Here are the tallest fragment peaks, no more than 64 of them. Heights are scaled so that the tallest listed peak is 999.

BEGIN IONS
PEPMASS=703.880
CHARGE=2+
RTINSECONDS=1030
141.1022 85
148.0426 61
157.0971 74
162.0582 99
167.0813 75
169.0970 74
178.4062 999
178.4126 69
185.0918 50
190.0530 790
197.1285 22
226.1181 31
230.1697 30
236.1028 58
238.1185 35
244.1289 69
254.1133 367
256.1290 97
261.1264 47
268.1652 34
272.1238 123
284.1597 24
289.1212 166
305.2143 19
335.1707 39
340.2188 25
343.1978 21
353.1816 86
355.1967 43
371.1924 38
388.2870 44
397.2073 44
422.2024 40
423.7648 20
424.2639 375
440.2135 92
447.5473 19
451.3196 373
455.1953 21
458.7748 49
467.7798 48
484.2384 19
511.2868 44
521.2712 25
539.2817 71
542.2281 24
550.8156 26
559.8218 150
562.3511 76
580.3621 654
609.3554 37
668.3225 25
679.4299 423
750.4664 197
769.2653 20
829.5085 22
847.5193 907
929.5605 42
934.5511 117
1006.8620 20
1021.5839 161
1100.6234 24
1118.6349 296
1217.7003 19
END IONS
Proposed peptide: [+42.0106]-M[+15.9949]VPSSPAVEK[+304.2071] - 99%
Calculated monoisotopic mass: 1405.7448 Da; Intensity explained: 78%; Cleavages seen: 9 of 9; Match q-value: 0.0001; Protein: Reduced folate transporter (SLC19A1, P41440); Protein positions: 1-10; Species: Homo sapiens
Ions assigned:
y1 451.3196
y2 580.3621
y3 679.4299
y4 750.4664
y5 847.5193
y5++ 424.2639
y6 934.5511
y6++ 467.7798
y7 1021.5839
y8 1118.6349
y8++ 559.8218
y9 1217.7003
y9++ 609.3554
b1 190.0530
b2 289.1212
y2-H2O 562.3511
y5-H2O 829.5085
y6-H2O++ 458.7748
y8-H2O 1100.6234
y8-H2O++ 550.8156
b4-H2O 455.1953
b5-H2O 542.2281
a1 162.0582
a2 261.1264
internal PA-CO 141.1022
internal PS-CO 157.0971
internal PS-H2O 167.0813
internal PA 169.0970
internal PS 185.0918
internal VP 197.1285
internal SPA-H2O 238.1185
internal PSS-H2O 254.1133
internal SPA 256.1290
internal PAV 268.1652
internal PSS 272.1238
internal VPS 284.1597
internal SPAV 355.1967
internal VPSS 371.1924
internal PAVE 397.2073
internal PSSPA 440.2135
internal PSSPAV 539.2817
tag ion 305.2143

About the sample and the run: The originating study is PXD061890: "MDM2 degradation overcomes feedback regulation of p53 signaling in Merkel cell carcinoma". Source organism: Homo sapiens. Protease used: trypsin. Fragment spectra were generated by HCD and measured on Orbitrap Fusion Lumos.